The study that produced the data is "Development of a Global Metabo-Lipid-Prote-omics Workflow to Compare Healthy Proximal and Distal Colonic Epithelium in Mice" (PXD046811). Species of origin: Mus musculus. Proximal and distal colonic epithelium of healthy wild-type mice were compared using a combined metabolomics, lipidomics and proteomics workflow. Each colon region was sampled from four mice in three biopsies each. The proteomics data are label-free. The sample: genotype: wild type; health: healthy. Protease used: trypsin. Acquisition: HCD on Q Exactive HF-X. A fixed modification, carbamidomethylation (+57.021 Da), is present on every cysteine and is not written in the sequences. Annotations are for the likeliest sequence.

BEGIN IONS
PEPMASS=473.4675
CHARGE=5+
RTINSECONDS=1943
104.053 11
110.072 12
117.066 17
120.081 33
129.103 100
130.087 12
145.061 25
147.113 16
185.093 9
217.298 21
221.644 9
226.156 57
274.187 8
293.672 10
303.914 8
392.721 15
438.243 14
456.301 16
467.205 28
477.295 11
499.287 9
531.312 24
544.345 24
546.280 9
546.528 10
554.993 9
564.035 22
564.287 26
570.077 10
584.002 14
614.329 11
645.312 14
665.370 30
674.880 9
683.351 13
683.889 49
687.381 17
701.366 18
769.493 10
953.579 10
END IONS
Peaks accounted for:
147.113: y1 +K
544.345: y5
769.493: y7 +PK
953.579: y9 +PS
477.295: y9^2+
683.889: y13^2+
531.312: y15^3+ +PK
554.993: y16^3+ +A
584.002: y17^3+ +S
665.370: y19^3+ +PF
145.061: b2 +SG
614.329: b6
701.366: b7 +S
129.103: y1-H2O
130.087: y1-NH3
674.880: y13-H2O^2+
683.351: b7-H2O
117.066: a2
185.093: internal-SP
226.156: internal-PK
120.081: imm F
Rank 1: SGPKPFSAPKPQTSPSPKPATKK - 0.90
Mods: none | Elemental formula: C107H175N29O31 | Monoisotopic mass: 2362.3009 Da | Mass error: +0.1 ppm | Backbone bonds with an ion: 10 of 22 | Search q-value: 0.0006 | From protein: Adenylyl cyclase-associated protein 1 (Cap1, P40124) | Residues: 294-316 | Taxon: Mus musculus | Observed mass: 2362.301 Da